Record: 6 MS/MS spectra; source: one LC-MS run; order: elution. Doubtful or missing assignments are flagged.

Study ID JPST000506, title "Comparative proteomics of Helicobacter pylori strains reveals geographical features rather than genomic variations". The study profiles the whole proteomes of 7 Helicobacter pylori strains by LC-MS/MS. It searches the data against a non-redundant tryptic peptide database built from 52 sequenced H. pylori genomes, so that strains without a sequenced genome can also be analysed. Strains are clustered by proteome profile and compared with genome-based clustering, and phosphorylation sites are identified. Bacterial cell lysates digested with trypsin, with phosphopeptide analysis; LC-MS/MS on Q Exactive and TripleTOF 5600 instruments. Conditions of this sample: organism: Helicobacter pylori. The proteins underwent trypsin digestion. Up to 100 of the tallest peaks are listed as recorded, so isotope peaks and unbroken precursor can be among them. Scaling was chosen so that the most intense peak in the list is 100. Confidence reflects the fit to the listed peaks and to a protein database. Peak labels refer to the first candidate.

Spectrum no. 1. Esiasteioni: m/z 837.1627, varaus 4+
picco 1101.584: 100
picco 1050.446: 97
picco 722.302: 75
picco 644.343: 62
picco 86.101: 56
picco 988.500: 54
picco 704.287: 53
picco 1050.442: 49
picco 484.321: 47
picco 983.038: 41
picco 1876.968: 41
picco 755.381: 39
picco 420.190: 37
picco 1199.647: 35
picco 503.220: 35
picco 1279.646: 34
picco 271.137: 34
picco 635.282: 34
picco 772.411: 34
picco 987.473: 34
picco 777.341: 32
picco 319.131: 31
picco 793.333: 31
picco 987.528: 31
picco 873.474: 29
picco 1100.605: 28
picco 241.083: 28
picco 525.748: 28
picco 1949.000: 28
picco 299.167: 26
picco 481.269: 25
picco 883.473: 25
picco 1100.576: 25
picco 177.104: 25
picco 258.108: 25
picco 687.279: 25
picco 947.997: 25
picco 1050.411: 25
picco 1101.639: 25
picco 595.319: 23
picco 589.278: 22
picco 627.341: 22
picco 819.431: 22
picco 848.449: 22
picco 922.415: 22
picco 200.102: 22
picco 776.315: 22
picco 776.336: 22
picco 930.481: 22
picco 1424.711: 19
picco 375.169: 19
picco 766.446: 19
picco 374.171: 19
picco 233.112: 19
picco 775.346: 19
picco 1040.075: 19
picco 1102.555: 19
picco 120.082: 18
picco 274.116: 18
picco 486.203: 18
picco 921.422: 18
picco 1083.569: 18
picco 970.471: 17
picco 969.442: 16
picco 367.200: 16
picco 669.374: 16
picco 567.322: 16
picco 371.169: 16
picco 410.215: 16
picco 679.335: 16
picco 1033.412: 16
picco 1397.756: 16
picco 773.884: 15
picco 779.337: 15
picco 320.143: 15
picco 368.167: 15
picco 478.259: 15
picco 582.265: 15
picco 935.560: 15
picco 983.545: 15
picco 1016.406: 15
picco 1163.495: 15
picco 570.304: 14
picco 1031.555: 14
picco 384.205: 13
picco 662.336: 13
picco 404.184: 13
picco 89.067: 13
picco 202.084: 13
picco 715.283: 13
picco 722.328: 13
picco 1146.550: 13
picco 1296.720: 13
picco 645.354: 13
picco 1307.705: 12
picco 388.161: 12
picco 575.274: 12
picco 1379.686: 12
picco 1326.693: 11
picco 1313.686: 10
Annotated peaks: 120.082 [immonium F], 484.321 [y4], 627.341 [y5-NH3], 644.343 [y5], 755.381 [y6-NH3], 772.411 [y6], 873.474 [y7], 970.471 [y8-H2O], 988.500 [y8], 1083.569 [y9-H2O], 1100.576 [y19^2+], 1101.584 [y9], 1146.550 [b10]
Sequence: FDITNNAEQLLNQAANIM[+15.9949]QVLN[+0.9840]TQC[+57.0215]PLVR (0.60) / FDITNNAEQLLN[+0.9840]QAANIM[+15.9949]QVLNTQC[+57.0215]PLVR (0.05) / FDITNNAEQLLNQAAN[+0.9840]IM[+15.9949]QVLNTQC[+57.0215]PLVR (0.05) / FDITNNAEQLLNQAANIM[+15.9949]QVLNTQC[+57.0215]PLVR selected as M+1 (0.05)
Measured neutral mass: 3344.622 Da

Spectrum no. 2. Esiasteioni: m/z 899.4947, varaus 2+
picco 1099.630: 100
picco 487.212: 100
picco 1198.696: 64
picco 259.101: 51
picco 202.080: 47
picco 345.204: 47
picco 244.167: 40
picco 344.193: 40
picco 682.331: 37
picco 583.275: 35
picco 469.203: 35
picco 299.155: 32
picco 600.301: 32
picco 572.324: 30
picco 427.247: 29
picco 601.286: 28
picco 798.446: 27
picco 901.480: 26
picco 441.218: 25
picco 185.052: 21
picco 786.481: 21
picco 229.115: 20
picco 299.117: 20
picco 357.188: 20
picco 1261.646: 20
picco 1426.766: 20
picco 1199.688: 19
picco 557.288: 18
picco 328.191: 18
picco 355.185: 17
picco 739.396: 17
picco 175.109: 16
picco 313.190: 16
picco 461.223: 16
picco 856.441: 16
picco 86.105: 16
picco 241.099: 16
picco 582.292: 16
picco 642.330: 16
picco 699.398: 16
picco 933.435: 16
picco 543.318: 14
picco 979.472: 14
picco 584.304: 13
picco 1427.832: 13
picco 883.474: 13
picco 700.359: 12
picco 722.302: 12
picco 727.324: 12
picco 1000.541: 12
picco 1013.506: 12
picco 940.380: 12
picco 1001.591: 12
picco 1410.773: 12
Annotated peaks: 202.080 [b2], 229.115 [internal ID], 244.167 [y2], 259.101 [b3], 328.191 [y3-NH3], 469.203 [b5-H2O], 487.212 [b5], 582.292 [b6-H2O], 600.301 [b6], 786.481 [y8], 798.446 [b8], 883.474 [y9-H2O], 901.480 [y9], 1099.630 [y11], 1198.696 [y12]
Sequence: [+57.0215]-SGGIDLVVVDSVAALTPK (0.30)
Measured neutral mass: 1796.975 Da

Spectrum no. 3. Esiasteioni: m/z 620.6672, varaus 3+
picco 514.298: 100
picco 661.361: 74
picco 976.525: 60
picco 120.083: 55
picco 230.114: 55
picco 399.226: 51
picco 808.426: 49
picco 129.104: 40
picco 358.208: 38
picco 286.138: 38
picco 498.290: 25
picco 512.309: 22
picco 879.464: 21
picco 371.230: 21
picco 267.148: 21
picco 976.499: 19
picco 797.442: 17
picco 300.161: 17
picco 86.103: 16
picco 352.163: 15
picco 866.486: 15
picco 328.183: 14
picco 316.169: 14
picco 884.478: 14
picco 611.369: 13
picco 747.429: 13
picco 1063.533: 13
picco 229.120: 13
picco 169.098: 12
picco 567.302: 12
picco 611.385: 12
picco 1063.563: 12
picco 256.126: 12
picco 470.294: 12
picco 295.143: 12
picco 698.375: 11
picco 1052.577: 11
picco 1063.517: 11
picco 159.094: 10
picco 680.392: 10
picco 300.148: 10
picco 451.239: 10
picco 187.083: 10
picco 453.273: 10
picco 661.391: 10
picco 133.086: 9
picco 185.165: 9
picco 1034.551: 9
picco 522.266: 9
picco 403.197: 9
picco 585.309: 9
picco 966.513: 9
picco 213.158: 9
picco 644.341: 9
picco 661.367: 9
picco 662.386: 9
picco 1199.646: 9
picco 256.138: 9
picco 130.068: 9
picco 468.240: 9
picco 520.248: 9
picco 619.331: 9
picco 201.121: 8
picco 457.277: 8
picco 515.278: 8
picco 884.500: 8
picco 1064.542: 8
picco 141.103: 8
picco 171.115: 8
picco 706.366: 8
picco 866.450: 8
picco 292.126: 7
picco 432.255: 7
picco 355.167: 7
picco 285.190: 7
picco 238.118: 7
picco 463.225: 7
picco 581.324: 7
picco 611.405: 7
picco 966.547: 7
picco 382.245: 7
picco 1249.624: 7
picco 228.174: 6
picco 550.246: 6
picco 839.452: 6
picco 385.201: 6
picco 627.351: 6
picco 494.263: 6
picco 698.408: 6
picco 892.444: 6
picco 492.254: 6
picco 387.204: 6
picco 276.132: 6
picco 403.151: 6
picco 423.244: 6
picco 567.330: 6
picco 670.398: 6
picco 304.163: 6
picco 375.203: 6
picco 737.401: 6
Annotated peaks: 120.083 [immonium F], 141.103 [internal PA-CO], 159.094 [immonium W], 169.098 [internal PA], 171.115 [b2], 185.165 [internal LV-CO], 201.121 [internal DL-CO], 213.158 [internal LV], 229.120 [internal DL], 230.114 [y2], 267.148 [internal FF-CO], 285.190 [internal GVK], 286.138 [b3], 295.143 [internal FF], 304.163 [internal FGV], 352.163 [internal FFG], 358.208 [y3], 371.230 [a4], 382.245 [internal GVKP], 387.204 [internal LWS], 399.226 [b4], 403.197 [internal SPAF], 457.277 [y4], 470.294 [a5], 498.290 [b5], 514.298 [y5], 611.369 [b6], 644.341 [y6-NH3], 661.367 [y6], 797.442 [b7], 808.426 [y7], 866.486 [b8-H2O], 879.464 [y8], 884.478 [b8], 976.525 [y9], 1034.551 [b10-H2O], 1052.577 [b10], 1063.563 [y10], 1199.646 [b11], 1249.624 [y11]
Sequence: VADLVLWSPAFFGVKPN (0.99)
Calculated mass: 1858.9982 Da | Measured neutral mass: 1858.980 Da | Peptide ends: one end was not made by the enzyme

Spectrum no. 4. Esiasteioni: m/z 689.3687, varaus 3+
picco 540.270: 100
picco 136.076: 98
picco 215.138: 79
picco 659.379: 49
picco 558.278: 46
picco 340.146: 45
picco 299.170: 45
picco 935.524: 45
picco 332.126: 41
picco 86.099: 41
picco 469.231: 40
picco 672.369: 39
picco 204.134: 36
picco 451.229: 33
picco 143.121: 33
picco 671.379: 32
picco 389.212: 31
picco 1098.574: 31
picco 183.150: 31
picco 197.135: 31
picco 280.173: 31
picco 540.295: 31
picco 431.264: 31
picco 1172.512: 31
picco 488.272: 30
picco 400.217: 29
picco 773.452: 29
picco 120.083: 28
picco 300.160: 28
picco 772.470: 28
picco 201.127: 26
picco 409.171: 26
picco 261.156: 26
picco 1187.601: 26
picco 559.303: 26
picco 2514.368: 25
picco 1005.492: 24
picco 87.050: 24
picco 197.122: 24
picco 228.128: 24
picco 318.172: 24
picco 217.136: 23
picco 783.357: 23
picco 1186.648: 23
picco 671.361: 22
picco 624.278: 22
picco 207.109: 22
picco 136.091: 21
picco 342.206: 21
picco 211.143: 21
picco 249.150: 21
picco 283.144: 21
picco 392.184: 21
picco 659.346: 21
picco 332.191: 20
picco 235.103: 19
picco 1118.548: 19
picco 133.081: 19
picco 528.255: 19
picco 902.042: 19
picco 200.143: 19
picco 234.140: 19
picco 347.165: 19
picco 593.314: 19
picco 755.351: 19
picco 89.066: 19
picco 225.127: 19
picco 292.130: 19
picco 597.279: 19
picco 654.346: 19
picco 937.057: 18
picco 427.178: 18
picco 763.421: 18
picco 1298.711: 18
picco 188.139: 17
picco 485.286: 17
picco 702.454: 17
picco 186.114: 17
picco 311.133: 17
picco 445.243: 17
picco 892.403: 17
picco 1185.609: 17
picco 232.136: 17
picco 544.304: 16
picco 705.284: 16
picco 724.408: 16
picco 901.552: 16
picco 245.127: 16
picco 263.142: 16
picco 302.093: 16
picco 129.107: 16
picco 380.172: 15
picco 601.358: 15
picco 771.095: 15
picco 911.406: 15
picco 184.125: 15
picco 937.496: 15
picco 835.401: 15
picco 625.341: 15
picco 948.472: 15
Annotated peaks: 86.099 [immonium L/I], 136.076 [immonium Y], 143.121 [a1], 261.156 [y2], 299.170 [b2], 318.172 [y3], 392.184 [internal YLD], 400.217 [b3], 431.264 [y4], 469.231 [b4-H2O], 540.270 [b5-H2O], 558.278 [b5], 593.314 [y10^2+], 654.346 [b6-NH3], 659.379 [y6], 671.379 [b6], 772.470 [y7], 935.524 [y8], 1098.574 [y9], 1185.609 [y10], 1298.711 [y11]
Sequence: [+57.0215]-LQTSAIPLSYYLDILGNK (0.75)
Measured neutral mass: 2065.084 Da

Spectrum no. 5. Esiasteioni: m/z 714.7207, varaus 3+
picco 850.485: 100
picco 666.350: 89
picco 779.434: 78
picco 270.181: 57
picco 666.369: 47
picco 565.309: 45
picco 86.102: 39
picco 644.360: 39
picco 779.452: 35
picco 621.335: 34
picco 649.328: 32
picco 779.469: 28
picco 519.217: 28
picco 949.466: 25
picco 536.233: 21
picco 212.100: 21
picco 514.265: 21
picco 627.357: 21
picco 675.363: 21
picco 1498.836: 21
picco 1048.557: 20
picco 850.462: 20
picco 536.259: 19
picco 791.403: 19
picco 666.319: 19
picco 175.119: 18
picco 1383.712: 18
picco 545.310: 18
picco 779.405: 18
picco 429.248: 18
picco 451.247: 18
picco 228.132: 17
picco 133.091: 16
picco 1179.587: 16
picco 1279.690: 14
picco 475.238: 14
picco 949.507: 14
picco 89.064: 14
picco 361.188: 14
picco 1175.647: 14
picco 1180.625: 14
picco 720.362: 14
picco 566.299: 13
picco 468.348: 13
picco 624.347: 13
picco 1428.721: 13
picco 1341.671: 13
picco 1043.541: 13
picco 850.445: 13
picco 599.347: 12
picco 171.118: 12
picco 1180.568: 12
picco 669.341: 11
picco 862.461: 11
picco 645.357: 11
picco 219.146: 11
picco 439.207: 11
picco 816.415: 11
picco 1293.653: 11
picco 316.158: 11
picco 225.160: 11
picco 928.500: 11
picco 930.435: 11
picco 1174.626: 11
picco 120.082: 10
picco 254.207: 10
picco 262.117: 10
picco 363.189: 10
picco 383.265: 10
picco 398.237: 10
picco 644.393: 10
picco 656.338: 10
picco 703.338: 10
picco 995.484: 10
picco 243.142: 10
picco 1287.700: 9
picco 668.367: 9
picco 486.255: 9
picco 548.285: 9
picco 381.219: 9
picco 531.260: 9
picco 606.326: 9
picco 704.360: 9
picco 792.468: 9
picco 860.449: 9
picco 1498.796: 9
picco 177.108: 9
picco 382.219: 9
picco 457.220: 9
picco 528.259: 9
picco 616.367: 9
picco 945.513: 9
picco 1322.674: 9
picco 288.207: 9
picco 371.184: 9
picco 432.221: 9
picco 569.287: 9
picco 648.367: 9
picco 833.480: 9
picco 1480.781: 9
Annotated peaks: 120.082 [immonium F], 175.119 [y1], 270.181 [b3], 288.207 [y2], 381.219 [y6-H2O^2+], 514.265 [b5], 548.285 [y4-NH3], 565.309 [y4], 627.357 [b6], 644.360 [y11-NH3^2+], 649.328 [y5-NH3], 666.350 [y5], 779.434 [y6], 850.485 [y7], 928.500 [y16-NH3^2+], 1048.557 [b10-NH3], 1174.626 [y10-NH3], 1287.700 [y11-NH3], 1498.796 [y13-NH3]
Sequence: VAVFN[-17.0265]LPNLNNLAITNYIR (0.30) / VAVFNLPNLNN[-17.0265]LAITNYIR (0.15) / VAVFNLPNLN[-17.0265]NLAITNYIR (0.10) / VAVFNLPNLN[-17.0265]NLAITNYLR (0.10)
Measured neutral mass: 2141.140 Da

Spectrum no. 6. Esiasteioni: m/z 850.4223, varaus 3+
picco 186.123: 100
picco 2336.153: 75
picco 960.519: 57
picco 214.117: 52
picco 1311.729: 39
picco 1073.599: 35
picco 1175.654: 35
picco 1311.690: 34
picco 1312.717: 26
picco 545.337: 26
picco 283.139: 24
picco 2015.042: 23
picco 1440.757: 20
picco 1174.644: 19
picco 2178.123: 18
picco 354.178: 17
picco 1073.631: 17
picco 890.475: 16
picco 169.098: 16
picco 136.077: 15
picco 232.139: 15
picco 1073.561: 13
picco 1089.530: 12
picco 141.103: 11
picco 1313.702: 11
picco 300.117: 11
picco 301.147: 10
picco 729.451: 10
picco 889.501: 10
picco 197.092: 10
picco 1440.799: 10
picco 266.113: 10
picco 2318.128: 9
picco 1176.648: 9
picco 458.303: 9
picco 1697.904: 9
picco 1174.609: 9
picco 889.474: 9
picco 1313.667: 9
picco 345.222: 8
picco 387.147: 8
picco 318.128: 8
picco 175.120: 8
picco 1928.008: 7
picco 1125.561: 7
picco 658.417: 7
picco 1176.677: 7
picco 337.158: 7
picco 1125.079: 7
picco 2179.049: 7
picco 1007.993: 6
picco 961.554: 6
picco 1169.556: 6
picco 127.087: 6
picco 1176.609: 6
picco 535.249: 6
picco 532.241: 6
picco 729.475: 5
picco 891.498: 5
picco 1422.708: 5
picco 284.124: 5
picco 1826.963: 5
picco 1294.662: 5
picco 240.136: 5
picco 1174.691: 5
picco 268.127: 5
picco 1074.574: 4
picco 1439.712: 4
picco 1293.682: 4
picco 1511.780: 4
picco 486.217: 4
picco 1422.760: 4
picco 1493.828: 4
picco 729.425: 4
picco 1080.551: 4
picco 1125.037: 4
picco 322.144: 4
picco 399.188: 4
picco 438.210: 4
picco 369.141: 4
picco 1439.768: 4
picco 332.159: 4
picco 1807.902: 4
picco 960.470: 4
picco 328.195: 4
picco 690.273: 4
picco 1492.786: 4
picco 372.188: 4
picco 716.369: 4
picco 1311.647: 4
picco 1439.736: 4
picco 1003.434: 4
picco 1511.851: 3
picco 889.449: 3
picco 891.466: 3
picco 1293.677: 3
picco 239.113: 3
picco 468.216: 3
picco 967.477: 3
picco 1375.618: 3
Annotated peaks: 136.077 [immonium Y], 175.120 [y1], 186.123 [a2], 197.092 [b2-NH3], 214.117 [b2], 232.139 [y2], 239.113 [internal HT], 283.139 [b3-H2O], 284.124 [b3-NH3], 300.117 [internal STE-H2O], 301.147 [b3], 318.128 [internal STE], 328.195 [y3-NH3], 345.222 [y3], 354.178 [b4-H2O], 372.188 [b4], 458.303 [y4], 535.249 [b5], 545.337 [y5], 658.417 [y6], 729.451 [y7], 889.501 [y8], 960.519 [y9], 1007.993 [y19^2+], 1073.599 [y10], 1080.551 [y20-H2O^2+], 1089.530 [y20^2+], 1125.079 [y21^2+], 1174.644 [y11], 1293.682 [y12-H2O], 1311.729 [y12], 1375.618 [b13], 1422.760 [y13-H2O], 1440.757 [y13], 1511.780 [y14], 1697.904 [y16], 1826.963 [y17], 1928.008 [y18], 2015.042 [y19], 2178.123 [y20], 2318.128 [b22], 2336.153 [y22]
Sequence: NVSAYSTESVAQ[+0.9840]HTLAC[+57.0215]ALSLLGR (0.80)
Measured neutral mass: 2548.245 Da